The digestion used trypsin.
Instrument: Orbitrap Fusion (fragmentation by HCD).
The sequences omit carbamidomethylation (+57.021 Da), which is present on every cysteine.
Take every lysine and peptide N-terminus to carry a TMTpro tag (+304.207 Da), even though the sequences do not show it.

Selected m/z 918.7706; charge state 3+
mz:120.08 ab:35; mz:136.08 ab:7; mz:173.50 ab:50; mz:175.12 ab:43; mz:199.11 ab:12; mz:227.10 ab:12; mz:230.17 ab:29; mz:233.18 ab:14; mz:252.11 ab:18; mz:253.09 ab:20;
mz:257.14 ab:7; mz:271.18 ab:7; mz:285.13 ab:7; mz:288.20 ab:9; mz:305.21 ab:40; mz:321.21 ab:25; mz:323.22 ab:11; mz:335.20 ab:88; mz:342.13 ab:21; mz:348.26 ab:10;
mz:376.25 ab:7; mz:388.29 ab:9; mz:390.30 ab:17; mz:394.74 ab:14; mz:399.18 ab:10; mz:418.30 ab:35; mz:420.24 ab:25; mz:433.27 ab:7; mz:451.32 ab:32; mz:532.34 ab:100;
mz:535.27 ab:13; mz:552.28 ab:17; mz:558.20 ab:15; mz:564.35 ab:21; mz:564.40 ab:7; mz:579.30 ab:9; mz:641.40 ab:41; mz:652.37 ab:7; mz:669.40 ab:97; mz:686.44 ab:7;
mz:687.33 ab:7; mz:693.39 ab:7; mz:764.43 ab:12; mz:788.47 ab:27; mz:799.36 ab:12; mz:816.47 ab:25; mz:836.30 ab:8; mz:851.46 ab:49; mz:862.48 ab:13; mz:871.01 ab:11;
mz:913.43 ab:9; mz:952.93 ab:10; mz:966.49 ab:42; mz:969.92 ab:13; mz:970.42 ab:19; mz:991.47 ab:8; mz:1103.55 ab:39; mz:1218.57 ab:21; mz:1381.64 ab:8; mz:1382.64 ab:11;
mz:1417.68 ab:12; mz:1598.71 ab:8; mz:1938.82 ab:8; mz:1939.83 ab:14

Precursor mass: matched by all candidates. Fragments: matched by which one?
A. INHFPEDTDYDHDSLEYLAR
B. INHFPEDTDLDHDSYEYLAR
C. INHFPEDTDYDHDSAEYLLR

Candidate C. Matches among the b and y ions: 18 for A, 12 for B and 21 for C.

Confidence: very high
Explained peaks: 175.12 y1, 288.20 y2, 564.35 y4, 693.39 y5, 764.43 y6, 851.46 y7, 966.49 y8, 1103.55 y9, 552.28 y9 2+, 1218.57 y10, 1381.64 y11, 799.36 y13 2+, 1938.82 y16, 969.92 y16 2+, 418.30 b1, 532.34 b2, 669.40 b3, 335.20 b3 2+, 816.47 b4, 579.30 b7 2+, 687.33 b9 2+, 271.18 y2-NH3, 652.37 b3-NH3, 390.30 a1, 641.40 a3, 788.47 a4, 199.11 internal-PE-CO, 227.10 internal-PE, 252.11 internal-NH, 253.09 internal-DH, 257.14 internal-HF-CO, 285.13 internal-HF, 342.13 internal-PED, 399.18 internal-NHF, 558.20 internal-PEDTD, 120.08 imm F, 136.08 imm Y, 305.21 whole tag, 970.42 y16 2+ isotope, 1382.64 y11 isotope, 1939.83 y16 isotope